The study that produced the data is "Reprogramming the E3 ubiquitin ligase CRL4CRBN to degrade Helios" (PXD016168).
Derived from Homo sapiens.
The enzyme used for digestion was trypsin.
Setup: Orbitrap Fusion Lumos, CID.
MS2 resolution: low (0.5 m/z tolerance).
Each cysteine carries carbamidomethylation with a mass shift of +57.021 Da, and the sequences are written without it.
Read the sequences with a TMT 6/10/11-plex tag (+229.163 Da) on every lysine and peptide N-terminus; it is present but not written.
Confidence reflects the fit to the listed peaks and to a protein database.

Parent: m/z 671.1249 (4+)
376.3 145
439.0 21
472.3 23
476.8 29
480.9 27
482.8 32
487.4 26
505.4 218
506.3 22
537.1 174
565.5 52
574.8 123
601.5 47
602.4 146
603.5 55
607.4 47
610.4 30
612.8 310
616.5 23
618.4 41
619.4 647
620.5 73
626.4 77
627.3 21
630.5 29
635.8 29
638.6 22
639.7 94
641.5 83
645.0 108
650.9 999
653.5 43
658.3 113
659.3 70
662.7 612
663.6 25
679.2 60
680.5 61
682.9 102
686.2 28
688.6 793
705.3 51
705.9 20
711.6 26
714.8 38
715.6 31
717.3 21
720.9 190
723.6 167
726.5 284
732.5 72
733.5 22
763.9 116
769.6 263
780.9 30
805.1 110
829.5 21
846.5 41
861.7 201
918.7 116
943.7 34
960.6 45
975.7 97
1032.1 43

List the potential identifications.
AVPETRPNHTIYINNLNEK - 0.99

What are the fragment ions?
y1 at 376.3, y2-H2O at 487.4, y2 at 505.4, y2 M+1 at 506.3, b12(3+) or y7(2+) at 537.1, b13(3+) at 574.8, y3-NH3 at 602.4, y3-NH3 M+1 at 603.5, b14(3+) at 612.8, b9(2+) at 616.5, y3 at 619.4, y3 M+1 at 620.5, b4 at 626.4, b4 M+1 at 627.3, b15(3+) at 650.9, b16(3+) at 688.6, b11(2+) at 723.6, y4 at 732.5, y4 M+1 at 733.5, b18(3+) at 769.6, b12(2+) at 805.1, y5 at 846.5, b13(2+) at 861.7, b14(2+) at 918.7, y6 at 960.6, b15(2+) at 975.7, b16(2+) at 1032.1